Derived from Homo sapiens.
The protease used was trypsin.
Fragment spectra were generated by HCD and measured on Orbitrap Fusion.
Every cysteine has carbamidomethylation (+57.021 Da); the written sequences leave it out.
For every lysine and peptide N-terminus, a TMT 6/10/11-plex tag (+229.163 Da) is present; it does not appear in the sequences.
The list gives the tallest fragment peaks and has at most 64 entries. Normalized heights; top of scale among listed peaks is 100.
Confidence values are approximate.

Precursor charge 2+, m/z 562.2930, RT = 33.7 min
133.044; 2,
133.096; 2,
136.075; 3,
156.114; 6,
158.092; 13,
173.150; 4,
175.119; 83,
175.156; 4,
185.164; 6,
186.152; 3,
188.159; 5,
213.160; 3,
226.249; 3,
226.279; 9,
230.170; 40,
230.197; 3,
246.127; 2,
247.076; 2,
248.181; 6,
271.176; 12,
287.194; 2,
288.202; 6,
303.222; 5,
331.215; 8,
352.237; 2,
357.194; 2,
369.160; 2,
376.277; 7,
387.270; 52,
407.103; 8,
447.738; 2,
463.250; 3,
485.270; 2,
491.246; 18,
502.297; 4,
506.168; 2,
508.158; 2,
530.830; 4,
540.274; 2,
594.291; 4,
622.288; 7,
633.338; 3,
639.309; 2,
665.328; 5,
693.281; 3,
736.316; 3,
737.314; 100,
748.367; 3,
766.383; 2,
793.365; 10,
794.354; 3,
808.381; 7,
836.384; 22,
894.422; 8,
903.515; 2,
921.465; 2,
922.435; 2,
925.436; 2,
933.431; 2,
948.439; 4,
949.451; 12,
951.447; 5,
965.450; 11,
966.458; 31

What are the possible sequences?
TCMDVLR
P(correct): 0.99

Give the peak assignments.
175.119 → y1
288.202 → y2
387.270 → y3
502.297 → y4
633.338 → y5
793.365 → y6
331.215 → b1
491.246 → b2
622.288 → b3
737.314 → b4
836.384 → b5
158.092 → y1-NH3
271.176 → y2-NH3
485.270 → y4-NH3
303.222 → a1
463.250 → a2
594.291 → a3
185.164 → int(VL-CO)
213.160 → int(VL)
247.076 → int(MD)
407.103 → int(CMD)
133.044 → Imm-C(cam)
230.170 → whole tag

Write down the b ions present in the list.
b1, b2, b3, b4 and b5.